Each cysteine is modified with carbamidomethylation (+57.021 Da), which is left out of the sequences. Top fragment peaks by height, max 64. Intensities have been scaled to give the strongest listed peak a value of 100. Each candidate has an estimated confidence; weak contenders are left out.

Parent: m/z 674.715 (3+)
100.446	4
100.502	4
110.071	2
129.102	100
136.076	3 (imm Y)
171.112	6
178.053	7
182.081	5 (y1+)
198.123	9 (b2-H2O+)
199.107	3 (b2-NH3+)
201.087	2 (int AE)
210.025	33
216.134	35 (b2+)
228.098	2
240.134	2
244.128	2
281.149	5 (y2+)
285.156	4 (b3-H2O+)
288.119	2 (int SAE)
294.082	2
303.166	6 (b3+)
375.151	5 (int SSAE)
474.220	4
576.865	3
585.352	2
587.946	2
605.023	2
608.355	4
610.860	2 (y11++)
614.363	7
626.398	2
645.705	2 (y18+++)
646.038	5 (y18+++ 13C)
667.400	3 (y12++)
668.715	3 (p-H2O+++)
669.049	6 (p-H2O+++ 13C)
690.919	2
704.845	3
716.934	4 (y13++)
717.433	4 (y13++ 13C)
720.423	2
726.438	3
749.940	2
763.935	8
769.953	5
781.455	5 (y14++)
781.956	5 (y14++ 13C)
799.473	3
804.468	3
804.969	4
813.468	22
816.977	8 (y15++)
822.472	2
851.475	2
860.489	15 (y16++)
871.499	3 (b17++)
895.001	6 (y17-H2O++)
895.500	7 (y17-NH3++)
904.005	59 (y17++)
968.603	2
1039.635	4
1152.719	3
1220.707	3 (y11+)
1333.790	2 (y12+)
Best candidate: SKSSAEVIAQARKKGTVVY, probability 0.99
Mods: none
Share of listed intensity explained: 46%
Backbone bonds with an ion: 10 of 18
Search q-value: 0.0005
Organism: Homo sapiens
Neutral mass: 2021.123 Da
Termini: one end was not made by the enzyme
Stretches of unproven order: A9-V17

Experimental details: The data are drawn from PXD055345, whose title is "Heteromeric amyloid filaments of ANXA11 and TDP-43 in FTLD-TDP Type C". Taxon: Homo sapiens. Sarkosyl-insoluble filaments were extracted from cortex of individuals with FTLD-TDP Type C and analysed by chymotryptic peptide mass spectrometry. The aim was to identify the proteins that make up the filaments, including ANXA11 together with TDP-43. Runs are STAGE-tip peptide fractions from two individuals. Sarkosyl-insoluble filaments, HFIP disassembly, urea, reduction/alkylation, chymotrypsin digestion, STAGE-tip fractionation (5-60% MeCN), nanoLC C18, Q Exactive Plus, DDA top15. enzyme=chymotrypsin. The peptide ions were fragmented by HCD; the mass spectrometer was Q Exactive Plus.